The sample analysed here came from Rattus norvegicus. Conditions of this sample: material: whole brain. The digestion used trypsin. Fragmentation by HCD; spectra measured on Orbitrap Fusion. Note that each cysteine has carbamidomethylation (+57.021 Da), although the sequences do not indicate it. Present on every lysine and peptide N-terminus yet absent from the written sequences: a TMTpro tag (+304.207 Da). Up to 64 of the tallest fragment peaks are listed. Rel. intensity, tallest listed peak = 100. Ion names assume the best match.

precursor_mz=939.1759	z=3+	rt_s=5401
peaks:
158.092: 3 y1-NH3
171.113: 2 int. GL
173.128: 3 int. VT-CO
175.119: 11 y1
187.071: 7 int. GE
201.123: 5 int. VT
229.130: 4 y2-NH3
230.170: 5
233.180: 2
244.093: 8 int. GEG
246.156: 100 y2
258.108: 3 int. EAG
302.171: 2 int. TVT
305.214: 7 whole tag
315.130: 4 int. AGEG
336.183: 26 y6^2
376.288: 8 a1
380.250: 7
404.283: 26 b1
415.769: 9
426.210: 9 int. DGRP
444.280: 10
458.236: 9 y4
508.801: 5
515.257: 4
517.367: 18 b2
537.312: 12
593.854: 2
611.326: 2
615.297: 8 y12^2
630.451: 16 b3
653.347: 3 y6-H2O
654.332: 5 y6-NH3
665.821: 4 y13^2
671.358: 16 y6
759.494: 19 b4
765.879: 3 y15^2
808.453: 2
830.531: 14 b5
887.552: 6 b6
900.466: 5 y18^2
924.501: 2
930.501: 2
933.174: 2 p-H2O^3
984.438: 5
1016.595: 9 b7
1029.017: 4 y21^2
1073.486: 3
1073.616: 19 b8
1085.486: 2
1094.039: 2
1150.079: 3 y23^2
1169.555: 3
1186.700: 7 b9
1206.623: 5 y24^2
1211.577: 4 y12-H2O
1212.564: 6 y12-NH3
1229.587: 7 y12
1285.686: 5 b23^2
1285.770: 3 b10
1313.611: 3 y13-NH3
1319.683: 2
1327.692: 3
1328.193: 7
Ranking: {"VLLEAGEGLVTVTPTTGSDGRPDAR": 0.99}
Molecular formula: C114[13C]7H204N32[15N]2O42
Calculated mass: 2814.5048 Da
Precursor error: +0.4 ppm
Backbone bonds with an ion: 16 of 24
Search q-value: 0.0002